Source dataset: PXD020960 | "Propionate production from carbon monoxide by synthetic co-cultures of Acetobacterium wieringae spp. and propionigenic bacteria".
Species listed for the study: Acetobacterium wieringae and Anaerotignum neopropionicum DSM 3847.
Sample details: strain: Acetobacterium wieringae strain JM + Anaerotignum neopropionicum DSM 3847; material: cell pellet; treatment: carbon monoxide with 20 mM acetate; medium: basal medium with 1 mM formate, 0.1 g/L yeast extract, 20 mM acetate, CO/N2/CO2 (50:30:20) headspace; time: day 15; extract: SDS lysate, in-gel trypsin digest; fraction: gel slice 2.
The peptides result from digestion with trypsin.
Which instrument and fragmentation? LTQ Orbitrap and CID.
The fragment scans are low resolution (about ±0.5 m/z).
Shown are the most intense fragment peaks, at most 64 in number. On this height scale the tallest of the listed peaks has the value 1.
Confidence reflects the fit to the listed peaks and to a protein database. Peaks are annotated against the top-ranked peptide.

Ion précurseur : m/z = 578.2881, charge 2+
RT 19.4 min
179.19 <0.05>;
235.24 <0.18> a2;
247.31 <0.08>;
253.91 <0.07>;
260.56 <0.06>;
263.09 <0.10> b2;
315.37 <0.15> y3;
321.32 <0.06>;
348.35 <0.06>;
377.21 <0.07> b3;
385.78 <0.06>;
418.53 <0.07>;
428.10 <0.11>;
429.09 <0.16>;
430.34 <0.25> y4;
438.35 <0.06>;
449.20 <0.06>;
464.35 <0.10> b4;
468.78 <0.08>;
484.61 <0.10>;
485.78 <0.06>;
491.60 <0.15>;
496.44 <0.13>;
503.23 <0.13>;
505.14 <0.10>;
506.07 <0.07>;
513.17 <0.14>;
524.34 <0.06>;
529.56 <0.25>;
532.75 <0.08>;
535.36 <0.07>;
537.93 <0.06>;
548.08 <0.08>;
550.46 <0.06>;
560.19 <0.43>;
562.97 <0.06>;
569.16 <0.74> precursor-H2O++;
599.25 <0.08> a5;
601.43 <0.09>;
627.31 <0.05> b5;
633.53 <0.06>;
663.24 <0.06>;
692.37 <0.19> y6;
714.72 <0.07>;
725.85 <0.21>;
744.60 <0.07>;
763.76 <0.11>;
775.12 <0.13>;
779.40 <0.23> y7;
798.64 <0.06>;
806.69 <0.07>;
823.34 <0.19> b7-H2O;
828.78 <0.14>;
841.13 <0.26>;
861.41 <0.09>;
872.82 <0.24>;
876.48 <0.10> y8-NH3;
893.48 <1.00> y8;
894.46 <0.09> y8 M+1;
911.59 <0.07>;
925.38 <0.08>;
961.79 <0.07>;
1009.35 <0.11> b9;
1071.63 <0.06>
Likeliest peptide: YVNSYVDPAK
Conf.: 0.99
Elemental formula: C53H78N12O17; Precursor error: +0.7 ppm; Neutral mass: 1154.562 Da